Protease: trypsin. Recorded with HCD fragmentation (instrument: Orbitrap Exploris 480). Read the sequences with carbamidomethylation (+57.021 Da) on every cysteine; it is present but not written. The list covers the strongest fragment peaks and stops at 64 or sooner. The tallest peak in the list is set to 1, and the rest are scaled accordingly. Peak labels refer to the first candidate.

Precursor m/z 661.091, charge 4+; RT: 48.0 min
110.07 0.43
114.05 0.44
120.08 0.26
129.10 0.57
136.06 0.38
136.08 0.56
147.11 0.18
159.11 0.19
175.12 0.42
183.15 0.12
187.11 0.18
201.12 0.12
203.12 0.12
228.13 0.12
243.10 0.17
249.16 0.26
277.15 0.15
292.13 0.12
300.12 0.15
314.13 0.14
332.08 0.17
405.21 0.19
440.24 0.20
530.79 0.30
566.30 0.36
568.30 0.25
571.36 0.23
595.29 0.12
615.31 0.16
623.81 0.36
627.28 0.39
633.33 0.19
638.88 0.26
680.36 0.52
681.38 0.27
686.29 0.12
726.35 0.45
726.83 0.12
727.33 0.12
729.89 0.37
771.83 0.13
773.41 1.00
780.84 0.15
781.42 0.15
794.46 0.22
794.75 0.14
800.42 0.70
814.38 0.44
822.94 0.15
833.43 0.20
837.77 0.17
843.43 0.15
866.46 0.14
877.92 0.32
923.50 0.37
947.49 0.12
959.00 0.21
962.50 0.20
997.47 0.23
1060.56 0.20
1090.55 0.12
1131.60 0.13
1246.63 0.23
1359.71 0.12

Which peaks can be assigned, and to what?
{"y(1) +R": 175.12, "y(4) +AGH": 440.24, "y(5) +Q": 568.30, "y(6) +L": 681.38, "y(7) +L": 794.46, "y(8) +E": 923.50, "y(9) +H": 1060.56, "y(9) 2+": 530.79, "y(10) +A": 1131.60, "y(10) 2+": 566.30, "y(11) +D": 1246.63, "y(11) 2+": 623.81, "y(12) +I": 1359.71, "y(12) 2+": 680.36, "y(13) 2+ +V": 729.89, "y(14) 2+ +S": 773.41, "y(15) 2+ +V": 822.94, "y(16) 2+ +S": 866.46, "y(22) 3+": 781.42, "y(23) 3+ +G": 800.42, "y(24) 3+ +E": 843.43, "b(1) +(+42.01)-A": 114.05, "b(2) +E": 243.10, "b(3) +G": 300.12, "b(6) +GNR": 627.28, "b(7) +V": 726.35, "b(10) +PSS": 997.47, "y(11)-NH3 2+": 615.31, "internal-SV-CO": 159.11, "internal-SV": 187.11, "H immonium": 110.07}

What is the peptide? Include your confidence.
1. (+42.01)-AEGGNRVPSSVSVIDAHELLQAGHR, 99%

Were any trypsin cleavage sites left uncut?
1 missed: after R6.

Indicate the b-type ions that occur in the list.
b1, b2, b3, b6, b7 and b10.